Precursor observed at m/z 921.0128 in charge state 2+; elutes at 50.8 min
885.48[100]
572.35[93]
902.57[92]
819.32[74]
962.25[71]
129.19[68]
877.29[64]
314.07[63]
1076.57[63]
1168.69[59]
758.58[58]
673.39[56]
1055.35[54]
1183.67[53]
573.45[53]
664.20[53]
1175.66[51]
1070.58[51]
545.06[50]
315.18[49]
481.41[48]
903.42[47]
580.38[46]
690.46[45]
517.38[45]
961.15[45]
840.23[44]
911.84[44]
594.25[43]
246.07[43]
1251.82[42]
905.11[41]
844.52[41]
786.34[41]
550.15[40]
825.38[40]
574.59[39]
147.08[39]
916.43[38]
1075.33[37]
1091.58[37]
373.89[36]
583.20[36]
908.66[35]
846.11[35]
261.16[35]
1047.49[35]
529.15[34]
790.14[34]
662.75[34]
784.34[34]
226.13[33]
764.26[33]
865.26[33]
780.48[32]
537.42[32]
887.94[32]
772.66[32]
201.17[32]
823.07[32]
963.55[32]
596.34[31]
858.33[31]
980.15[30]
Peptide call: GGAEVDELGKVLTPTQVK
ID confidence: 0.90
From protein: Phosphatidylethanolamine-binding protein 1 (PEBP1, A0A8D1IYQ4); Location: 30-47; Organism: Sus scrofa; Neutral mass: 1840.011 Da
What each peak is:
m/z 885.48: y8
m/z 572.35: y5
m/z 673.39: y6
m/z 1183.67: y11
m/z 1070.58: y10
m/z 911.84: p-H2O++
m/z 246.07: y2
m/z 786.34: y7
m/z 147.08: y1
m/z 529.15: b6

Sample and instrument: The sample comes from Sus scrofa domesticus. Sample details: strain: Duroc; material: seminal plasma extracellular vesicles; method: nano-LC C18, Orbitrap Fusion Lumos, positive mode, data-dependent acquisition. Protein digestion was performed with trypsin. Peptide fragmentation: HCD. Fragments were measured at unit resolution, so match them within 0.5 m/z.